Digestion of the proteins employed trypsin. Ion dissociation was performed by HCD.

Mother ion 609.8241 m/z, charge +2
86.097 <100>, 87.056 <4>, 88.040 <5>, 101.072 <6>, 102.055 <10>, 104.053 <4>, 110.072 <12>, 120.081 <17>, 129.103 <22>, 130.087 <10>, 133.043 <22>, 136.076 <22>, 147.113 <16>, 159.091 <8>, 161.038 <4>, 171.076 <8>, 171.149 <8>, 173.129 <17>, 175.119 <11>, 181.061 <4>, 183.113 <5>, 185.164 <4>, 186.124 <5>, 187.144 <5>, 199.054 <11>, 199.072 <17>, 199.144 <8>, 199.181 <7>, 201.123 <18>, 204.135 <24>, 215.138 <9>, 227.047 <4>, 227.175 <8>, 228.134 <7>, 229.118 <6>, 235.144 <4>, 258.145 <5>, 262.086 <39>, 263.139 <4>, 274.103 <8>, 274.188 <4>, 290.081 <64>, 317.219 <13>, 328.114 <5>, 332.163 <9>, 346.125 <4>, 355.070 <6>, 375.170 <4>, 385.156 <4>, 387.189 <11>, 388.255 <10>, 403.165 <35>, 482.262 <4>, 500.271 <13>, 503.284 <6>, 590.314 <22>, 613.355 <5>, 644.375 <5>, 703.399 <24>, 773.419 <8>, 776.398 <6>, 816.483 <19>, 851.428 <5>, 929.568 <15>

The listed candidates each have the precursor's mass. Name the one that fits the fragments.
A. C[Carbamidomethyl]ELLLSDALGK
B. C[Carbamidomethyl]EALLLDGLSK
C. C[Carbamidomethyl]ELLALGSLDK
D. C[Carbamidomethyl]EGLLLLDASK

The peptide is C[Carbamidomethyl]ELLLSDALGK (A). Counting the matched b and y ions gives 11 for A, 3 for B, 6 for C and 3 for D.

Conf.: 99%
What each peak is: 86.097 (imm. L/I), 290.081 (b_2), 262.086 (a_2), 403.165 (b_3), 204.135 (y_2), 703.399 (y_7), 133.043 (a_1), 590.314 (y_6), 129.103 (y_1-H2O), 816.483 (y_8), 201.123 (LS internal), 173.129 (LS-CO internal), 147.113 (y_1), 929.568 (y_9), 317.219 (y_3), 387.189 (LSDA internal), 102.055 (imm. E), 388.255 (y_4), 130.087 (y_1-NH3), 227.175 (LL internal), 274.103 (SDA internal), 199.181 (LL-CO internal), 503.284 (y_5), 186.124 (y_2-H2O), 183.113 (LS-H2O internal), 88.040 (imm. D), 375.170 (a_3), 385.156 (b_3-H2O)